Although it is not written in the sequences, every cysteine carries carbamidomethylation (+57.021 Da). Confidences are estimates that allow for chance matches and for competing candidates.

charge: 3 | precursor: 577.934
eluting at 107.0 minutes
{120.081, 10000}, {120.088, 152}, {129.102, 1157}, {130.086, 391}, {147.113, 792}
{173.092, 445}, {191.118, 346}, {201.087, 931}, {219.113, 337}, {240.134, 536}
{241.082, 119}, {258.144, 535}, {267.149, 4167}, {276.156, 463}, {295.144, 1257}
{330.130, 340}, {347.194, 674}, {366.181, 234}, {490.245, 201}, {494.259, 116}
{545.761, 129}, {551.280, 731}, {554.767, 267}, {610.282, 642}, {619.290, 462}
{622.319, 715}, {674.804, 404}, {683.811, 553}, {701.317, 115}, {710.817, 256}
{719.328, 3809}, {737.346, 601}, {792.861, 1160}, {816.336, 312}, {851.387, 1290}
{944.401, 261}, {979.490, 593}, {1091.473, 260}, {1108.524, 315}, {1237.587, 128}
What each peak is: {"y_1 +K": 147.113, "y_2 +E": 276.156, "y_3 +A": 347.194, "y_4 +F": 494.259, "y_5 +G": 551.280, "y_6 +A": 622.319, "y_7 +D": 737.346, "y_8 +N": 851.387, "y_9 +K": 979.490, "y_9^2": 490.245, "y_10 +E": 1108.524, "y_10^2": 554.767, "y_11^2 +E": 619.290, "y_12^2 +E": 683.811, "y_13^2 +A": 719.328, "y_14^2 +F": 792.861, "b_2 +FF": 295.144, "b_3 +A": 366.181, "y_1-H2O": 129.102, "y_1-NH3": 130.086, "y_2-H2O": 258.144, "y_10-H2O^2": 545.761, "y_11-H2O^2": 610.282, "y_12-H2O^2": 674.804, "y_13-NH3^2": 710.817, "a_2": 267.149, "int AE-CO": 173.092, "int FA-CO": 191.118, "int AE": 201.087, "int FA": 219.113, "int AEE": 330.130, "imm. F": 120.081}
Peptide matches:
1. FFAEEEKNDAGFAEK (prob. 0.99)
Modifications: none
Molecular formula: C78H110N18O27
Matched intensity: 95%
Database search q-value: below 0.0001
Precursor neutral mass: 1730.780 Da
Residues whose order the peaks leave open: none

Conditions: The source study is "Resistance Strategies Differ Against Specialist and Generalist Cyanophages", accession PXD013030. Recorded for this sample: organism: Synechococcus; treatment: cyanophage infection. Peptides were produced with trypsin as the protease. Tandem mass spectra were obtained on Q Exactive by means of HCD fragmentation.